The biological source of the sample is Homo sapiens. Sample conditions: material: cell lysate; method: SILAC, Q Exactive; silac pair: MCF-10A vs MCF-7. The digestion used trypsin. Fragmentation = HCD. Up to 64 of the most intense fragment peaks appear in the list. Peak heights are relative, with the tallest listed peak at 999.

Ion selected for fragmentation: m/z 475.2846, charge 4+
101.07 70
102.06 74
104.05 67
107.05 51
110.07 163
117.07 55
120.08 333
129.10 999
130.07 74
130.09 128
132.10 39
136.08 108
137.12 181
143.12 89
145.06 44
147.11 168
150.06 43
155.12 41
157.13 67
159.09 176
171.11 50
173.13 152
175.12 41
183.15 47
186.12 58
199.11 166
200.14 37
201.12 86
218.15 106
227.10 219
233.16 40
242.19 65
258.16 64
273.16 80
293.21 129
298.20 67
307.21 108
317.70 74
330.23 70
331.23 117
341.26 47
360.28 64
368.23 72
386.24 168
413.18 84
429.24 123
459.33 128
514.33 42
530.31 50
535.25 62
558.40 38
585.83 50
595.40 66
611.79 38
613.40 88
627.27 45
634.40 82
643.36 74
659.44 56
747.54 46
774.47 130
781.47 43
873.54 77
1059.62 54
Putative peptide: SGKLKVPEWVDTVKLAK (confidence 0.99)
PTMs: none
Theoretical neutral mass: 1897.1037 Da
Error: +3.0 ppm
Intensity explained: 56%
Bonds covered: 14 of 16
Organism: Homo sapiens
Observed mass: 1897.109 Da
Ions assigned: imm E 102.06 | a2 117.07 | y1-18 129.10 | y1-17 130.09 | b2 145.06 | y1 147.11 | imm W 159.09 | y2-18 200.14 | y2-17 201.12 | y2 218.15 | b3 273.16 | b6-18(2+) 298.20 | b6(2+) 307.21 | y6(2+) 330.23 | y3 331.23 | int. LKV 341.26 | b4-18 368.23 | b4 386.24 | int. PEW 413.18 | y11(3+) 429.24 | y4 459.33 | b5 514.33 | y9(2+) 530.31 | y5 558.40 | y10-18(2+) 585.83 | b6 613.40 | int. PEWVD 627.27 | y11(2+) 643.36 | y6 659.44 | y7 774.47 | y8 873.54 | y9 1059.62